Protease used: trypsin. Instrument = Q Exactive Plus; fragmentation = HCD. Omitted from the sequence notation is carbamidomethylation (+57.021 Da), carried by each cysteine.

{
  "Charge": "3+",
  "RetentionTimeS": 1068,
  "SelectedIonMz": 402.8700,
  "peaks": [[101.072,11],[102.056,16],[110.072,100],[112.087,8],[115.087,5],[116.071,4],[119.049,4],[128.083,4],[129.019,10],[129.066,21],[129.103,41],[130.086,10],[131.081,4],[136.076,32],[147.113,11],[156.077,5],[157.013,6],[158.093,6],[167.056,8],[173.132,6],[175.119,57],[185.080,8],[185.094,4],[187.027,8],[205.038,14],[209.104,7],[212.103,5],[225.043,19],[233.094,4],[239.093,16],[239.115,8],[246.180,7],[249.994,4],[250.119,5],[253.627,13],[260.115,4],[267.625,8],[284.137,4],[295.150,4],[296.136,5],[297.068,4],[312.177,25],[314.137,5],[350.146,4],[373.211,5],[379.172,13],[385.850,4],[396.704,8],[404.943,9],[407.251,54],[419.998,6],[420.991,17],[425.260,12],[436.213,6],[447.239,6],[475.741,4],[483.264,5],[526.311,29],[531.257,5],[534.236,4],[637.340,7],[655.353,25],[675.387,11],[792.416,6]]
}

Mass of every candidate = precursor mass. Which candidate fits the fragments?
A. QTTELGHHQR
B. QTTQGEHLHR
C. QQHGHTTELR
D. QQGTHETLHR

Chosen: D (QQGTHETLHR). Matched b and y fragment ions: 1 for A, 3 for B, 2 for C and 9 for D.

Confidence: 0.99
Peak identities: 101.072 -> a1 | 102.056 -> E immonium | 110.072 -> H immonium | 112.087 -> R-NH3 immonium | 158.093 -> y1-NH3 | 175.119 -> y1 | 239.115 -> b2-H2O | 267.625 -> b5-H2O²⁺ | 295.150 -> y2-NH3 | 296.136 -> b3-H2O | 312.177 -> y2 | 396.704 -> y6²⁺ | 407.251 -> y3-H2O | 425.260 -> y3 | 447.239 -> y7²⁺ | 475.741 -> y8²⁺ | 526.311 -> y4 | 531.257 -> y9-NH3²⁺ | 534.236 -> b5-H2O | 637.340 -> y5-H2O | 655.353 -> y5 | 792.416 -> y6